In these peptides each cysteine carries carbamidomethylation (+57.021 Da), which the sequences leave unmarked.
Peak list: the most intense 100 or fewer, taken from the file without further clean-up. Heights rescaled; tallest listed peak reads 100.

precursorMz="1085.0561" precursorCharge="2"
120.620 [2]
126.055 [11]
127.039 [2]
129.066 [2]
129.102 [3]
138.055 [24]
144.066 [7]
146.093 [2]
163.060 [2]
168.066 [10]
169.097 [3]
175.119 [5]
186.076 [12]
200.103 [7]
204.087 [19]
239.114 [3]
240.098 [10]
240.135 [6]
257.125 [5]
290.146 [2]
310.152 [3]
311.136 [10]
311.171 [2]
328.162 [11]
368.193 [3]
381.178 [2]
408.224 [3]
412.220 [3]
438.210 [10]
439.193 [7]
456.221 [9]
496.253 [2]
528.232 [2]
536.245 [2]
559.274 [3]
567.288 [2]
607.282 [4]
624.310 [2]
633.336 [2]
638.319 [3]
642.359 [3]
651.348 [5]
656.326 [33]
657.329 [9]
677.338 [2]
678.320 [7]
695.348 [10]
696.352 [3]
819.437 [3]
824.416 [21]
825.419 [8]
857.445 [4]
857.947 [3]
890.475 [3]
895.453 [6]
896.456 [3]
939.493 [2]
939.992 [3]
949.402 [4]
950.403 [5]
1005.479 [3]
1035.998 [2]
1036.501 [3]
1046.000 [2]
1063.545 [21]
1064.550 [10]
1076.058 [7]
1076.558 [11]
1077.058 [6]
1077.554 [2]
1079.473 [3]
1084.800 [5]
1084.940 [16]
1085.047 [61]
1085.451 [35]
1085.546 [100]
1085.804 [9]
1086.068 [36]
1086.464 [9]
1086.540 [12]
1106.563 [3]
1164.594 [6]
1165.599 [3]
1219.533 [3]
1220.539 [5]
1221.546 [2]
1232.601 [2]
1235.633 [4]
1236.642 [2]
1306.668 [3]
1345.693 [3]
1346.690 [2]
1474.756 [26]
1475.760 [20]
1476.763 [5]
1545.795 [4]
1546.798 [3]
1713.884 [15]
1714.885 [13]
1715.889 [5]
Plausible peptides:
#1 YKHIEEEIDNKKPELQR, favoured, 70%
Precursor neutral mass: 2168.098 Da
Peak labels: 175.119 is y(1), 642.359 is y(5), 939.493 is y(15)^2, 939.992 is y(15)^2 13C, 1076.058 is precursor-H2O^2, 1076.558 is precursor-NH3^2, 1077.058 is precursor-NH3^2 13C, 1077.554 is precursor-NH3^2 13C2

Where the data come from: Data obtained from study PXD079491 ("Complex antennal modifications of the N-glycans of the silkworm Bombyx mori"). Taxonomy: Bombyx mori. The sample: extract: HILIC glycopeptide enrichment, trypsin in-solution digest. Protease for the digest: trypsin. Spectra were recorded on Q Exactive HF using HCD fragmentation.